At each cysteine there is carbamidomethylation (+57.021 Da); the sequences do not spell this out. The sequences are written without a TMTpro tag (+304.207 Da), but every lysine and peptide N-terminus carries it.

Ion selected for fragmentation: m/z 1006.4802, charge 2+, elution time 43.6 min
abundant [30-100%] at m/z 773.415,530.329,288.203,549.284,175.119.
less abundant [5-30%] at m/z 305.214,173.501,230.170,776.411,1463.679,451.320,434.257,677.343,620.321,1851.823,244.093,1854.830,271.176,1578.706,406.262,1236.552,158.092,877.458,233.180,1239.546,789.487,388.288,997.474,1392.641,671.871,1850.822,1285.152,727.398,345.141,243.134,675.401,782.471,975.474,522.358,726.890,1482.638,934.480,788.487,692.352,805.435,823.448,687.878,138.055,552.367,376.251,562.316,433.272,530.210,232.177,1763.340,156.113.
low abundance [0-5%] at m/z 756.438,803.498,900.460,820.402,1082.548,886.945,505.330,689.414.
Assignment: EDAGVTCSDGADLELR [99%]
Modifications: only the fixed ones; Elemental formula: C75[13C]7H135N21[15N]2O33S; Calculated monoisotopic mass: 2010.9489 Da; Cleavages seen: 11 of 15; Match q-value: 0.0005; Source protein: Scavenger receptor cysteine-rich type 1 protein M130 (Cd163, A0A0G2JVY2); Position in protein: 358-373; Observed mass: 2010.946 Da; Residues whose order the peaks leave open: S8-D9, G10-D12, L13-E14
Peaks accounted for:
mz,ion
773.42,y7
530.33,y4
288.20,y2
549.28,b2
175.12,y1
305.21,cleaved tag
776.41,b5
1463.68,y14
434.26,b1
677.34,b4
620.32,b3
244.09,DAG internal
271.18,y2-17
1578.71,y15
406.26,a1
1236.55,y11
158.09,y1-17
877.46,b6
1239.55,b9
997.47,precursor-18^2+
1392.64,y13
243.13,LE internal
975.47,y9
1482.64,b12

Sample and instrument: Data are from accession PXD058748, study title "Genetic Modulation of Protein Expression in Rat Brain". Sample from Rattus norvegicus. The sample: material: whole brain. The protease here was trypsin. Spectra from Orbitrap Fusion, fragmentation method HCD.